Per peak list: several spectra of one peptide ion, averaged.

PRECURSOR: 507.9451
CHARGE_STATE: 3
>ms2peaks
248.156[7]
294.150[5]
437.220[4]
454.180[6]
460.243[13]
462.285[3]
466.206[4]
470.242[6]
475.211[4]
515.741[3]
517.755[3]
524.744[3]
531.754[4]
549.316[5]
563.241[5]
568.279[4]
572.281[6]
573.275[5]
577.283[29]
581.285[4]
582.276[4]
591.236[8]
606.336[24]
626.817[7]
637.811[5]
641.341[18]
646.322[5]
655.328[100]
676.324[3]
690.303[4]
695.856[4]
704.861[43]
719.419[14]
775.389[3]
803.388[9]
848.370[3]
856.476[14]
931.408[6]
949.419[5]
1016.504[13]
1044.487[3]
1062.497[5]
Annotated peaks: y12^2 = 655.328; y13^2 = 704.861; y10^2 = 577.283; y6 = 606.336; y7 = 719.419; y8 = 856.476; y9 = 1016.504; b7 = 803.388; y2 = 248.156; y11^2 = 626.817; b11-H2O^2 = 572.281; y13^3 = 470.242; int(GVHC[Carbamidomethyl]) = 454.180; y12-H2O^2 = 646.322; y5 = 549.316; int(GVH) = 294.150; b11^2 = 581.285; y12^3 = 437.220; y13-H2O^2 = 695.856; y10-H2O^2 = 568.279; a7 = 775.389; y4 = 462.285
Putative peptide: LVGVHC[Carbamidomethyl]HLGSTITK, 99%
Elemental formula: C66H112N20O19S
Calculated monoisotopic mass: 1520.8133 Da
Residues the ladder does not order: T13-K14

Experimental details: The sample was prepared from Zea mays. How were the ions fragmented? By CID.